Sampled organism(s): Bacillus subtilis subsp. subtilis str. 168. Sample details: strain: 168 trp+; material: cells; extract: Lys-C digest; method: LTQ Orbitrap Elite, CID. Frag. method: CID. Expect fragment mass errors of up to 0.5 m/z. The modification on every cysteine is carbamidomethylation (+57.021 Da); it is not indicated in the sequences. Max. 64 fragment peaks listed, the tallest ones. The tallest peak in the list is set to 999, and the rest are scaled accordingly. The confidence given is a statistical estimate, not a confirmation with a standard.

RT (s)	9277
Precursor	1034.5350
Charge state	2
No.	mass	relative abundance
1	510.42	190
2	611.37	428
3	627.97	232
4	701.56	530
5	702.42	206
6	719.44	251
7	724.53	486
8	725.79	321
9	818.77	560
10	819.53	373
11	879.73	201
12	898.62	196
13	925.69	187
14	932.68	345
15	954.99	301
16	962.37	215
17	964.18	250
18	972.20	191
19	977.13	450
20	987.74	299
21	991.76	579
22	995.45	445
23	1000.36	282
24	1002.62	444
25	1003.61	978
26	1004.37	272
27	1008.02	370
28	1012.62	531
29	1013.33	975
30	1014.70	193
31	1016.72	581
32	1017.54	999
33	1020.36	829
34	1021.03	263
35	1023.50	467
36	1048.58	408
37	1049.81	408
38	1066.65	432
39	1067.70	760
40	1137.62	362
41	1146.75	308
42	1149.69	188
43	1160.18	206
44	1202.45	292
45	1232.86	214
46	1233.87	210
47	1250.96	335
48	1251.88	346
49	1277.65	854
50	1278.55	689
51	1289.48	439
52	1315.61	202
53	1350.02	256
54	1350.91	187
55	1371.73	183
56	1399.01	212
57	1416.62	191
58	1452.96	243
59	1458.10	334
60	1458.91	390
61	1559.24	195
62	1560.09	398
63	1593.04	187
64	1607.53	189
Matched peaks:
y4+: 510.42
y5+ +T: 611.37
y6+ +L: 724.53
y10+: 1066.65
y11+ +A: 1137.62
y16+: 1593.04
b7+: 719.44
b10+ +VLA: 1002.62
First choice: [Carbamyl]-VFGEATAVLAGDGLLTESFK
Posterior probability: 0.40
Runners-up: other (0.60)